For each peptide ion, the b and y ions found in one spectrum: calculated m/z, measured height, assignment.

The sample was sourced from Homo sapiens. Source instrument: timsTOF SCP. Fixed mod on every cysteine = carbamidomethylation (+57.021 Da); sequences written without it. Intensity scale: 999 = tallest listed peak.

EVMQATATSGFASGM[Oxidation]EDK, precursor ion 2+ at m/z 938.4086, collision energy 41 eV
moz=391.1823 | y=934 | ion=y3+
moz=488.2173 | y=999 | ion=b4+
moz=559.2545 | y=901 | ion=b5+
moz=595.2392 | y=977 | ion=y5+
moz=682.2712 | y=597 | ion=y6+
moz=731.3392 | y=640 | ion=b7+
moz=753.3083 | y=619 | ion=y7+
moz=1485.6349 | y=228 | ion=b15+

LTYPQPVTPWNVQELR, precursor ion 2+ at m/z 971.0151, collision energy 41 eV
moz=475.2551 | y=999 | ion=b4+
moz=603.3137 | y=840 | ion=b5+
moz=644.3726 | y=504 | ion=y5+
moz=799.4349 | y=513 | ion=b7+
moz=900.4825 | y=398 | ion=b8+
moz=1041.5476 | y=513 | ion=y8+
moz=1338.7164 | y=195 | ion=y11+

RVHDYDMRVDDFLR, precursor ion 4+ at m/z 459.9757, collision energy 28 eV
moz=254.6350 | y=368 | ion=b4++
moz=393.2357 | y=848 | ion=b3+
moz=393.6801 | y=443 | ion=b6++
moz=435.2714 | y=645 | ion=y3+
moz=460.7511 | y=179 | ion=y7++
moz=508.2627 | y=434 | ion=b4+
moz=526.2713 | y=881 | ion=y8++
moz=550.2984 | y=542 | ion=y4+
moz=583.7848 | y=636 | ion=y9++
moz=665.3165 | y=504 | ion=y10++
moz=665.3253 | y=570 | ion=y5+
moz=701.8121 | y=424 | ion=b11++
moz=722.8299 | y=999 | ion=y11++

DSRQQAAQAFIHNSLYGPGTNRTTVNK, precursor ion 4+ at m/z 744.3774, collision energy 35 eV
moz=261.1557 | y=999 | ion=y2+
moz=443.2123 | y=695 | ion=b8++
moz=478.7309 | y=642 | ion=b9++
moz=487.2259 | y=437 | ion=b4+
moz=552.2651 | y=834 | ion=b10++
moz=562.3195 | y=569 | ion=y5+
moz=572.8071 | y=741 | ion=y11++
moz=615.2845 | y=60 | ion=b5+
moz=686.3217 | y=542 | ion=b6+
moz=710.8808 | y=318 | ion=y13++
moz=734.3580 | y=549 | ion=b13++
moz=757.3588 | y=423 | ion=b7+
moz=811.4183 | y=867 | ion=y15++
moz=879.9478 | y=655 | ion=y16++
moz=885.4173 | y=556 | ion=b8+
moz=944.4584 | y=655 | ion=b17++
moz=956.4544 | y=232 | ion=b9+
moz=990.5327 | y=622 | ion=y9+
moz=1103.5228 | y=119 | ion=b10+

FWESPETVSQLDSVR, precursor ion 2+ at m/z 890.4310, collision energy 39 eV
moz=334.1550 | y=754 | ion=b2+
moz=361.2194 | y=787 | ion=y3+
moz=463.1976 | y=406 | ion=b3+
moz=550.2296 | y=745 | ion=b4+
moz=589.3304 | y=542 | ion=y5+
moz=776.3250 | y=550 | ion=b6+
moz=804.4210 | y=245 | ion=y7+
moz=877.3727 | y=601 | ion=b7+
moz=903.4894 | y=999 | ion=y8+
moz=976.4411 | y=483 | ion=b8+
moz=1004.5371 | y=339 | ion=y9+
moz=1230.6324 | y=449 | ion=y11+

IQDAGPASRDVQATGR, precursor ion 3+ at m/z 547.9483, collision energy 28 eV
moz=357.1768 | y=627 | ion=b3+
moz=607.8154 | y=999 | ion=y12++
moz=631.3522 | y=431 | ion=y6+
moz=643.3340 | y=821 | ion=y13++
moz=700.8475 | y=662 | ion=y14++
moz=764.8768 | y=620 | ion=y15++